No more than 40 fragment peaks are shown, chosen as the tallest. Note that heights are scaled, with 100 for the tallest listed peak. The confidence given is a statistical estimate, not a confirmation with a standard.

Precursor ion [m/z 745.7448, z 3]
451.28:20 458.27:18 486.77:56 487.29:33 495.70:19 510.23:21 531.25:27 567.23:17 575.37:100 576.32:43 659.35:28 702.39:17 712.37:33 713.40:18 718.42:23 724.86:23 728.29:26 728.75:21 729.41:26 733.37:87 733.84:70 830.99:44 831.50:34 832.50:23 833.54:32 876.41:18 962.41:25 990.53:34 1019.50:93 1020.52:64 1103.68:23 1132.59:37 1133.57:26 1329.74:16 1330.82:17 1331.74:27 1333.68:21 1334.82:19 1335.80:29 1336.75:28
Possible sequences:
#1 [TMTpro]-VSINNTGLLGSYHPGVFR (90%)
Calculated mass: 2234.2132 Da
Matched intensity: 46%
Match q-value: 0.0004
Measured neutral mass: 2234.213 Da
Peak identities:
m/z 510.23: y9++
m/z 567.23: y10++
m/z 575.37: y5
m/z 576.32: y5 iso1
m/z 702.39: y13++
m/z 712.37: y6
m/z 713.40: y6 iso1
m/z 718.42: b4
m/z 830.99: b13++
m/z 962.41: y8
m/z 990.53: b7
m/z 1019.50: y9
m/z 1020.52: y9 iso1
m/z 1103.68: b8
m/z 1132.59: y10
m/z 1133.57: y10 iso1

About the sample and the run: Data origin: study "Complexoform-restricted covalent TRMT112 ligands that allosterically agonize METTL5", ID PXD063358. The sample was prepared from Homo sapiens. The sample: strain: Ramos; material: cells; extract: streptavidin enrichment of probe-labelled proteins (protein-directed ABPP); method: TMT multiplex, MS3, Orbitrap; multiplexed conditions: DMSO or competitors FWG-1A, FWG-1B, FWG-2A, FWG-2B (50 µM, 3 h) followed by alkyne probes FWG-3A, FWG-3B, FWG-4A, FWG-4B (10 µM, 1 h); fraction: 01. Digestion protease: trypsin. How were the ions fragmented? By CID. Low-resolution MS/MS; allow 0.5 m/z on fragment masses.